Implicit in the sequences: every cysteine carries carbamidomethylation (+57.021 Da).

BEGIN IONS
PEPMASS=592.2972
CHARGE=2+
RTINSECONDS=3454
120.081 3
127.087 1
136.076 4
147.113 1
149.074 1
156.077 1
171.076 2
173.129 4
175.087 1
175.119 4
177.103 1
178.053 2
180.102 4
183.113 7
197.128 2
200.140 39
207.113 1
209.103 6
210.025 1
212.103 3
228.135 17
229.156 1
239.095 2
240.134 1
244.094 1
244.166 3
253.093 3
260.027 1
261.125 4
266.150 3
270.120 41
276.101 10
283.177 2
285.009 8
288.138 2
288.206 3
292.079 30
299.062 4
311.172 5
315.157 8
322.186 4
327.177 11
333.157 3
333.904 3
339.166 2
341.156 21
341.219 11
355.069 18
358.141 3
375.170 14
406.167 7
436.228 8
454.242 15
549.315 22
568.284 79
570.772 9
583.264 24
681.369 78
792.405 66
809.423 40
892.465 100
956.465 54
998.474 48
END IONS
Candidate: NLM[+15.9949]QLNLAHN, probability 0.99
Calculated mass: 1182.5815 Da
Precursor mass error: -1.4 ppm
Cleavages seen: 7 of 9
From protein: Prolargin (PRELP, P51888)
Location: 222-231
Assignments:
y2 270.120
y3 341.156
y4 454.242
y5 568.284
y6 681.369
y7 809.423
y8 956.465
b2 228.135
b3 375.170
y2-17 253.093
y4-18 436.228
y7-17 792.405
y8-64 892.465
b3-64 311.172
b3-17 358.141
a2 200.140
AH internal 209.103
LM[+15.9949] internal 261.125
M[+15.9949]Q internal 276.101
LAH internal 322.186
LNL internal 341.219

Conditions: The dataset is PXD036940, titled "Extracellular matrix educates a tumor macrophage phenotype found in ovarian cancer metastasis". This sample is of Homo sapiens origin. Sample details: clinical group: ovarian cancer metastasis; extract: ECM enrichment, urea solubilization, trypsin digest. enzyme=trypsin. The spectra were recorded on Q Exactive.